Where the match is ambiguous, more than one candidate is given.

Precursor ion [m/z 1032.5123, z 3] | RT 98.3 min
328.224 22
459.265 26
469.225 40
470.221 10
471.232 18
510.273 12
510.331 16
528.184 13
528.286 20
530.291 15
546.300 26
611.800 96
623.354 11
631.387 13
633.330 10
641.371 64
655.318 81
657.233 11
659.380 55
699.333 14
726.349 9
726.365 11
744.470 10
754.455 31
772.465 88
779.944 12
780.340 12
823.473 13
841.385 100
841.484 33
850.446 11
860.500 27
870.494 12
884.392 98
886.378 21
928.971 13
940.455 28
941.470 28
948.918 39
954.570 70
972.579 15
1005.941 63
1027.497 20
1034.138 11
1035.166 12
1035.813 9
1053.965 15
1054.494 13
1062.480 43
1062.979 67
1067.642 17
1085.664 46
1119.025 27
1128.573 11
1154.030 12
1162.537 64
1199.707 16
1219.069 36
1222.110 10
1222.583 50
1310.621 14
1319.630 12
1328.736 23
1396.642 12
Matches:
1. TILMSIISLLNEPNC(cam)SSPANVDASVMYR	0.99
Modifications: carbamidomethylation on C15
Chemical formula: C132H219N35O44S3
Error: +0.4 ppm
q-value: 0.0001
Measured neutral mass: 3094.515 Da
Residues the ladder does not order: T1-L3, P13-C15, P18-A19, S24-V25, M26-R28
Ions assigned:
328.22 → b3
459.27 → b4
469.23 → y3
528.29 → b5-H2O
546.30 → b5
611.80 → y11²⁺
631.39 → a6
641.37 → b6-H2O
655.32 → y5
659.38 → b6
726.37 → y6
744.47 → a7
754.46 → b7-H2O
772.47 → b7
841.39 → y7
841.48 → b8-H2O
884.39 → y16²⁺
940.46 → y8
948.92 → y17²⁺
954.57 → b9-H2O
972.58 → b9
1005.94 → y18²⁺
1053.97 → y19-NH3²⁺
1054.49 → y9
1062.48 → y19²⁺
1062.98 → y19²⁺+i
1067.64 → b10-H2O
1085.66 → b10
1119.03 → y20²⁺
1154.03 → y21-NH3²⁺
1162.54 → y21²⁺
1199.71 → b11
1219.07 → y22²⁺
1222.58 → y11
1310.62 → y24-NH3²⁺
1328.74 → b12
1396.64 → y13

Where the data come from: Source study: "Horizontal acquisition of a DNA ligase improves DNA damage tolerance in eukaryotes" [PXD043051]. organism=Adineta vaga. Recorded for this sample: material: whole animal soluble protein extract. The digesting enzyme was trypsin. Measurements were performed with timsTOF Pro as the instrument.